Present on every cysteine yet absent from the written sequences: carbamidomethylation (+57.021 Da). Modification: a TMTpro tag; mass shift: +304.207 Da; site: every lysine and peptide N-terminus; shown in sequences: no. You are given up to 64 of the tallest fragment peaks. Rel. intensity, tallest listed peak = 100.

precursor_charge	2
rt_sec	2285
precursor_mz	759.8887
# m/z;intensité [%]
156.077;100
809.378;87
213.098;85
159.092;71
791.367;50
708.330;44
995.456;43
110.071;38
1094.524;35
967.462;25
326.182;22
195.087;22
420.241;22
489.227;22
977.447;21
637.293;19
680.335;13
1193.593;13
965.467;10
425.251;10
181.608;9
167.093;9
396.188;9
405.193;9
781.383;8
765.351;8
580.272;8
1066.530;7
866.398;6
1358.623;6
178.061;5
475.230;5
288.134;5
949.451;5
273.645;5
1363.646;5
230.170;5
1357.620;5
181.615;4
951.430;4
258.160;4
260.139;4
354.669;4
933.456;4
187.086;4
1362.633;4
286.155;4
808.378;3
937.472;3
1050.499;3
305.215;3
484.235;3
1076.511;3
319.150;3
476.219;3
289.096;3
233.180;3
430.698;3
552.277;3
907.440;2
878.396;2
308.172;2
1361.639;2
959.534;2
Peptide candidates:
- DCGATWVVLGH: almost certain
Modifications: only the fixed ones
Formula: C61[13C]7H104N16[15N]2O19S
Precursor mass error: +0.5 ppm
Share of listed intensity explained: 81%
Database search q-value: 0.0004
Precursor neutral mass: 1517.763 Da
Termini: one end was not made by the enzyme
Order not fixed by the main ion series: none
Fragment ions: [(156.077, "y1"), (213.098, "y2"), (326.182, "y3"), (425.251, "y4"), (420.241, "b1"), (580.272, "b2"), (637.293, "b3"), (708.330, "b4"), (809.378, "b5"), (995.456, "b6"), (1094.524, "b7"), (1193.593, "b8"), (195.087, "y2-H2O"), (308.172, "y3-H2O"), (791.367, "b5-H2O"), (977.447, "b6-H2O"), (1076.511, "b7-H2O"), (552.277, "a2"), (680.335, "a4"), (781.383, "a5"), (967.462, "a6"), (1066.530, "a7"), (258.160, "int WV-CO"), (260.139, "int TW-CO"), (286.155, "int WV"), (288.134, "int TW"), (289.096, "int CGA"), (110.071, "H immonium"), (159.092, "W immonium"), (305.215, "intact tag")]

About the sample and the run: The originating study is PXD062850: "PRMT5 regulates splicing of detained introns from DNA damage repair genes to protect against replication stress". The origin of the sample is Homo sapiens. Sample conditions: material: Merkel cell carcinoma cells. Enzyme: trypsin. How were the spectra acquired? On Orbitrap Eclipse, using HCD.